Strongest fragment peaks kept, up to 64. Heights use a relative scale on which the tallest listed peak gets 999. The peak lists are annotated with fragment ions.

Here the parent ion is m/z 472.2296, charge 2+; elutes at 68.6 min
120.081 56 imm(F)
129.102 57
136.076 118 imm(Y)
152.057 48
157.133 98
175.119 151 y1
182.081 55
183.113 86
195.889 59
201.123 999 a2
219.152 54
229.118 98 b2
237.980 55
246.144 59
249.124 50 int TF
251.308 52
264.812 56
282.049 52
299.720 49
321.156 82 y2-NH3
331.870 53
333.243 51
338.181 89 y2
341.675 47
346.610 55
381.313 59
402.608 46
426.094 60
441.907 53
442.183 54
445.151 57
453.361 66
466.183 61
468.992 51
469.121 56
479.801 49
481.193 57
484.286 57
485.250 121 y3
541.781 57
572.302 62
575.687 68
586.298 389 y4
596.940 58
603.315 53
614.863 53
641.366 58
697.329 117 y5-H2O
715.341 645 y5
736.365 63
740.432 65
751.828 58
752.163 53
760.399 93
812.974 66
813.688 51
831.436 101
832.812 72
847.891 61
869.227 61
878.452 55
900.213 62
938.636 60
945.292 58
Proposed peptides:
1. DLETFYR [0.99]
Calculated mass: 942.4447 Da | Mass error: -0.1 ppm | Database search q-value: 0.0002 | Protein: Intraflagellar transport protein 22 (FAP9, A8HME3) | Protein positions: 98-104 | Organism: Chlamydomonas reinhardtii

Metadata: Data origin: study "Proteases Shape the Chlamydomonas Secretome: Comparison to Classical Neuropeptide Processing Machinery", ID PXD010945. Species: Chlamydomonas reinhardtii. enzyme=trypsin. For these measurements the instrument was Orbitrap Fusion.